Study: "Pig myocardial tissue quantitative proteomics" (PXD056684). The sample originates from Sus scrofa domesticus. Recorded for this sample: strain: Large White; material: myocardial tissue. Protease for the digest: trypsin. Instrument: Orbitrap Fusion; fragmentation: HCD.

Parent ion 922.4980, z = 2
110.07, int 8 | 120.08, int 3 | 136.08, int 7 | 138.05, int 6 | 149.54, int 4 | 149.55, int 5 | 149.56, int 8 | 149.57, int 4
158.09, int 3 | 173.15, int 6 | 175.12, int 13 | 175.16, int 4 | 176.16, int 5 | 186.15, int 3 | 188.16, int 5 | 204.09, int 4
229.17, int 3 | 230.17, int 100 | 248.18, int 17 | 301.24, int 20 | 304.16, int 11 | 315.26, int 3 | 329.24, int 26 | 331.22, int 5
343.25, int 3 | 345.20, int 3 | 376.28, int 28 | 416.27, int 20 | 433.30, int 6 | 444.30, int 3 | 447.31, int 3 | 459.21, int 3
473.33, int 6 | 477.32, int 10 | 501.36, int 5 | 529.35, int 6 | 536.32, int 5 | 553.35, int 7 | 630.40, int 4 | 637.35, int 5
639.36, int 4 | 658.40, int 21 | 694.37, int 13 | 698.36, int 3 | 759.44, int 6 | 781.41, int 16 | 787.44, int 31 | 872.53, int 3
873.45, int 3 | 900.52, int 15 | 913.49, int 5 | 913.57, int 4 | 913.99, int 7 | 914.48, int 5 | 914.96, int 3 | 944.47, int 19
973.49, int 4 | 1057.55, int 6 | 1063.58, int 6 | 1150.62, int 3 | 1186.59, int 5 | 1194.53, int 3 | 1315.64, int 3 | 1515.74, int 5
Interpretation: (+229.16)-VSLEEIYSGC(+57.02)TK(+229.16) - 0.99
Modifications: a TMT 6/10/11-plex tag on the N-terminus, carbamidomethylation on C10 and a TMT 6/10/11-plex tag on K12
Calculated mass: 1842.9803 Da
Share of listed intensity explained: 68%
Backbone bonds with an ion: 11 of 11
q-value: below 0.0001
Measured neutral mass: 1842.981 Da
Order not shown by the fragments: none
Identified fragments:
376.28	y1
477.32	y2
637.35	y3
694.37	y4
781.41	y5
944.47	y6
1057.55	y7
1186.59	y8
1315.64	y9
1515.74	y11
329.24	b1
416.27	b2
529.35	b3
658.40	b4
787.44	b5
900.52	b6
1063.58	b7
1150.62	b8
301.24	a1
501.36	a3
630.40	a4
759.44	a5
872.53	a6
913.49	p-H2O²⁺
913.99	p-NH3²⁺
459.21	int. SLEE
136.08	imm. Y
230.17	whole tag